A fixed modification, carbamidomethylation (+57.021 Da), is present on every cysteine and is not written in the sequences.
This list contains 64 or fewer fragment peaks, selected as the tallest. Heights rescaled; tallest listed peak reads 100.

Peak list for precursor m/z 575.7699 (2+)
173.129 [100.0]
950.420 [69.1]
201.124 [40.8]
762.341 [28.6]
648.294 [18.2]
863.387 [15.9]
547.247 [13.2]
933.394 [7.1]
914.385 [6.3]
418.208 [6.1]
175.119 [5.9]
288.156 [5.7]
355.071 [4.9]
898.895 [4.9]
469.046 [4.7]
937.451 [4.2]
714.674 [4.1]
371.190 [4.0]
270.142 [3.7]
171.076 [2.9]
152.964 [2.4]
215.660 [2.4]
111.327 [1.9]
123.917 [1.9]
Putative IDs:
1. SLSTNTEQDR (prob. 99%)
PTMs: none; Elemental formula: C44H75N15O21; Mass error: -0.8 ppm; Bond coverage: 7 of 9; Protein match: Protein FAM117B (FAM117B, Q6P1L5); Position in protein: 554-563; Measured neutral mass: 1149.525 Da
Peaks accounted for:
175.119  y1 +R
418.208  y3 +QD
547.247  y4 +E
648.294  y5 +T
762.341  y6 +N
863.387  y7 +T
950.420  y8 +S
201.124  b2 +SL
288.156  b3 +S
933.394  y8-NH3
270.142  b3-H2O
371.190  b4-H2O
173.129  a2

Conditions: Sample: Homo sapiens. Frag. method: HCD.